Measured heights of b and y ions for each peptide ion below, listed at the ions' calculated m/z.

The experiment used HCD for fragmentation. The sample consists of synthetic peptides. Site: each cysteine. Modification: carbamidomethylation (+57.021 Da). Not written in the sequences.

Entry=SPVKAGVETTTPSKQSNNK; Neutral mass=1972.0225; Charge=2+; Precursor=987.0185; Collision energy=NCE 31
mass  RA  assignment
185.092  29  b2
284.160  26  b3
412.255  36  b4
483.293  61  b5
540.314  25  b6
639.382  40  b7
718.384  23  y6
768.425  23  b8
845.442  73  y16++
869.473  24  b9
902.469  100  y8
913.966  20  b18++
1003.517  29  y9
1071.568  23  b11
1104.564  25  y10
1205.612  35  y11
1334.655  61  y12
1490.745  49  y14
1561.782  52  y15
END

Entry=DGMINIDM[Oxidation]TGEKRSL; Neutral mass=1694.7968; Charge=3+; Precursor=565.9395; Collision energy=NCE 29
mass  RA  assignment
132.102  47  y1
173.056  7  b2
219.134  4  y2
304.096  33  b3
417.180  5  b4
469.242  10  y8++
526.756  29  y9++
583.298  29  y10++
640.319  100  y11++
689.394  13  y6
696.861  72  y12++
762.381  8  y13++
1052.504  5  y9
END

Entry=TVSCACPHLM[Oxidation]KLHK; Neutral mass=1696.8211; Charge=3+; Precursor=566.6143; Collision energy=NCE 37
mass  RA  assignment
147.113  46  y1
201.123  100  b2
284.172  55  y2
288.155  4  b3
397.256  15  y3
461.768  8  y7++
510.295  24  y8++
525.351  8  y4
590.310  17  y9++
625.828  24  y10++
672.386  18  y5
705.844  7  y11++
749.360  68  y12++
785.470  18  y6
1019.582  54  y8
1250.650  5  y10
END

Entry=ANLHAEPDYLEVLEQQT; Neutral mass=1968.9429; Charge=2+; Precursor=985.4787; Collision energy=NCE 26
mass  RA  assignment
248.124  44  y2
376.183  26  y3
436.230  9  b4
505.225  11  y4
506.230  6  b9++
507.267  13  b5
562.772  8  b10++
618.309  19  y5
627.293  56  b11++
636.310  52  b6
676.828  63  b12++
717.378  6  y6
733.363  20  b7
733.370  20  b13++
797.891  17  b14++
848.390  13  b8
925.950  15  b16++
1011.453  27  b9
1124.537  27  b10
1253.580  60  b11
1334.647  6  y11
1352.648  100  b12
1465.732  67  b13
1594.775  65  b14
1722.833  25  b15
END

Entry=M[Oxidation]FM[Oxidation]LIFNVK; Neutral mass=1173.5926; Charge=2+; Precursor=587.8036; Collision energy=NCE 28
mass  RA  assignment
147.113  30  y1
246.181  20  y2
295.111  50  b2
360.224  30  y3
440.752  10  y7++
442.146  48  b3
507.293  100  y4
514.286  17  y8++
555.231  27  b4
620.377  69  y5
668.315  20  b5
733.461  92  y6
815.383  6  b6
880.496  84  y7
929.426  5  b7
1027.564  24  y8
END

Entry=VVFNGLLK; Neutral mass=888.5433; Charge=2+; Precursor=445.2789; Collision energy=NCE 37
mass  RA  assignment
147.113  98  y1
199.144  25  b2
260.197  100  y2
373.281  5  y3
430.302  21  y4
544.345  15  y5
691.414  35  y6
790.482  8  y7
END

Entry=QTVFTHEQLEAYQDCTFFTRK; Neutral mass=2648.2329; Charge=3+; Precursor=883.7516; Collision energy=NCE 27
mass  RA  assignment
147.113  11  y1
230.114  25  b2
329.182  12  b3
404.262  21  y3
480.242  37  y7++
537.755  13  y8++
551.330  31  y4
601.785  32  y9++
607.296  21  b10++
642.815  16  b11++
683.316  30  y10++
698.398  25  y5
718.835  34  y11++
783.356  21  y12++
799.446  17  y6
839.898  11  y13++
903.928  13  y14++
959.477  36  y7
968.449  28  y15++
971.458  8  b8
1036.978  52  y16++
1074.504  77  y8
1084.542  11  b9
1087.502  55  y17++
1161.036  100  y18++
1202.562  73  y9
1210.571  51  y19++
1213.585  9  b10
1261.094  9  y20++
1284.622  19  b11
1365.626  21  y10
1436.663  25  y11
1806.848  12  y14
END